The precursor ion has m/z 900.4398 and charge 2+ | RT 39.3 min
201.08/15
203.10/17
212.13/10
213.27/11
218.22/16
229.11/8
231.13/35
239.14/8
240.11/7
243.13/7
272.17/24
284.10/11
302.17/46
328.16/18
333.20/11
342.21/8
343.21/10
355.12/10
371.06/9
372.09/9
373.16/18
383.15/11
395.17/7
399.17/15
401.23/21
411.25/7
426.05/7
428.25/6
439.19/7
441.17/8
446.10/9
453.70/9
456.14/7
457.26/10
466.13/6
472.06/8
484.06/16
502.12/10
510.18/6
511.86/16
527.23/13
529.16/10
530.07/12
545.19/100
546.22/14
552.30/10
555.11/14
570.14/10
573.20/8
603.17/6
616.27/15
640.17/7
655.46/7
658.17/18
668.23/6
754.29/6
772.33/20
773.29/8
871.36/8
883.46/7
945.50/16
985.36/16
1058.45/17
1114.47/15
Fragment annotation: y2-NH3 at 201.08 | a2 at 203.10 | y2 at 218.22 | b2 at 231.13 | b3-H2O at 284.10 | b3 at 302.17 | y3 at 333.20 | b4-H2O at 355.12 | b4 at 373.16 | b5-H2O at 484.06 | b5 at 502.12 | y5-H2O at 527.23 | y5 at 545.19 | y5 isotope at 546.22 | b6-H2O at 555.11 | b6 at 573.20 | y6-H2O at 640.17 | y6 at 658.17 | b7-H2O at 668.23 | y7-H2O at 754.29 | y7 at 772.33 | y7 isotope at 773.29 | y8 at 871.36 | y9 at 985.36 | y10 at 1114.47
Proposed sequence: TEAAEALENVNLPDDAK, 99%
Modifications: none | Formula: C75H122N20O31 | Monoisotopic mass: 1798.8585 Da | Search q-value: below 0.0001 | From protein: Swarming motility protein SwrC (swrC, O31501) | Location: 107-123 | Measured neutral mass: 1798.865 Da | Order not fixed by the main ion series: T1-E2, P13-D14, A16-K17

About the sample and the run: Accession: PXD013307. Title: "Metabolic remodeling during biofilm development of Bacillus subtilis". The sample is from Bacillus subtilis subsp. subtilis NCIB 3610 = ATCC 6051 = DSM 10. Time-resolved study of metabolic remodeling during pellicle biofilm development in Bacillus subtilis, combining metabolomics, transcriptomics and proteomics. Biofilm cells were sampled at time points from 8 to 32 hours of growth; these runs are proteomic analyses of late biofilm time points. The sample: strain: NCIB 3610; material: pellicle biofilm cells; time: 32 h. The enzyme used for digestion was trypsin. Fragment ions were generated by HCD. Fragment tolerance: 0.5 m/z.